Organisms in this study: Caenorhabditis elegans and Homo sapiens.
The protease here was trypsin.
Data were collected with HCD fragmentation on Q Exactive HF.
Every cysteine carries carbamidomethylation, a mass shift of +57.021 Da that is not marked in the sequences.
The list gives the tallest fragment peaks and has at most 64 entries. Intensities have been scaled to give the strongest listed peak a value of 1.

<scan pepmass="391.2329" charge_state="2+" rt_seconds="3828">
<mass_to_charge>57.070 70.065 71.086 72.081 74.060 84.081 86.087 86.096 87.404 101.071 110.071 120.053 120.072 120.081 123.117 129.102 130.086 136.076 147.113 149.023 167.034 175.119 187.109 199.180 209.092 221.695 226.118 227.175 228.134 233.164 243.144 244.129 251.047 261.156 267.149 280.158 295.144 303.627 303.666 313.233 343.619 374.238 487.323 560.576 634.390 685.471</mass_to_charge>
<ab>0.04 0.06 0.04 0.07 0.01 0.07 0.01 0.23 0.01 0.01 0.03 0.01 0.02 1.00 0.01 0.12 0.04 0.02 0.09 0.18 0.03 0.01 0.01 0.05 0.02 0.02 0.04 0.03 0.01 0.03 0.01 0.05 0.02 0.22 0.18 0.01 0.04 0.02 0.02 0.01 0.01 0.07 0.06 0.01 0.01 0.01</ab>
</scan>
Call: FLIFGGK - 0.80
Precursor neutral mass: 780.451 Da
Fragment ions:
- imm(K-NH3), 84.08
- imm(L/I), 86.10
- imm(F), 120.08
- y(1)-H2O, 129.10
- y(1)-NH3, 130.09
- y(1), 147.11
- y(2)-NH3, 187.11
- internal LI-CO, 199.18
- internal LI, 227.18
- a(2), 233.16
- y(3)-H2O, 243.14
- y(3)-NH3, 244.13
- b(2), 261.16
- b(3), 374.24
- y(6), 634.39